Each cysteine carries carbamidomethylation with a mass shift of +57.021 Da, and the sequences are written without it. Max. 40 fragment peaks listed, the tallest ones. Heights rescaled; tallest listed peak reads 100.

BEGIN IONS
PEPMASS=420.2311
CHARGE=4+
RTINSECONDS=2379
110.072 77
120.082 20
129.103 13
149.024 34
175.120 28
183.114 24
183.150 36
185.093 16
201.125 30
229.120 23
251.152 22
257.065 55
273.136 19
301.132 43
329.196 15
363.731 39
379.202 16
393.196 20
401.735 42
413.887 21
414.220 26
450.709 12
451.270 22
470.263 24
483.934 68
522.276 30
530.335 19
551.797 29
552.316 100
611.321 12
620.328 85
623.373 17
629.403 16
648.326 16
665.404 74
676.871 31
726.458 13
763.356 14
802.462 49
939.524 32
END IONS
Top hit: IDPLHYHHLTYIR - high, 99%
Theoretical neutral mass: 1676.8787 Da | Matched intensity: 70% | From protein: Osteomodulin (OMD, Q99983) | Protein's organism: Homo sapiens
Annotated peaks: {"110.072": "Imm-H", "175.120": "y1", "201.125": "a2", "229.120": "b2", "251.152": "LH internal", "273.136": "HY-28 internal", "301.132": "HY internal", "401.735": "y6(2+)", "413.887": "y9(3+)", "414.220": "LHY internal", "451.270": "y3", "470.263": "y7(2+)", "483.934": "y11(3+)", "522.276": "y12(3+)", "551.797": "y8(2+)", "552.316": "y4", "611.321": "y9-18(2+)", "620.328": "y9(2+)", "648.326": "PLHYH internal", "665.404": "y5", "676.871": "y10(2+)", "802.462": "y6", "939.524": "y7"}

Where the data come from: Derived from Homo sapiens. The technique used to fragment the peptides was HCD.